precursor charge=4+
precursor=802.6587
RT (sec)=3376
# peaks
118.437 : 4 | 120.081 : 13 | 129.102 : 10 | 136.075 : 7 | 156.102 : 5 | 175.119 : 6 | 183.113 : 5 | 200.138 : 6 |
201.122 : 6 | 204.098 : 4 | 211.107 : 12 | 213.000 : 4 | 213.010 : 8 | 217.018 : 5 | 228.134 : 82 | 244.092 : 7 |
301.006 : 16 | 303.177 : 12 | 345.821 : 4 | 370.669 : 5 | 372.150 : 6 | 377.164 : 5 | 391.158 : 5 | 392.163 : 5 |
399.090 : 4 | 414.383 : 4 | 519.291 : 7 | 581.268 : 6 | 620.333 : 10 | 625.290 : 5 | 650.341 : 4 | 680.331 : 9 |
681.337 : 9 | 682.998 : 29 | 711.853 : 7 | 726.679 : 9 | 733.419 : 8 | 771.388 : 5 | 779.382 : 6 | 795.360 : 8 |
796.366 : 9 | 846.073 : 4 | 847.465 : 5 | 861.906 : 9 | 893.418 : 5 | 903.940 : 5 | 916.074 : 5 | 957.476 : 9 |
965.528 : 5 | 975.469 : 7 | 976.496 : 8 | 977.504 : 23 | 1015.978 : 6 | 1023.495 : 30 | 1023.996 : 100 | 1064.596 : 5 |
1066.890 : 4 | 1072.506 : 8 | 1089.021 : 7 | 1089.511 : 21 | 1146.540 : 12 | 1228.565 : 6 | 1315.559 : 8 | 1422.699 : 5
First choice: unknown

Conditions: Sample: Frankliniella sp. BIOUG14947-G11. Whole thrips ground in liquid nitrogen, urea lysis, TCA precipitation, trypsin digestion, anti-L-lactyllysine antibody immunoaffinity enrichment; nanoLC reversed-phase C18, 60 min gradient, Orbitrap data-dependent MS/MS (HCD). Sample details: material: whole insect; extract: anti-lactyllysine immunoaffinity enrichment. Digestion enzyme: trypsin. Spectra from Q Exactive HF, fragmentation method HCD.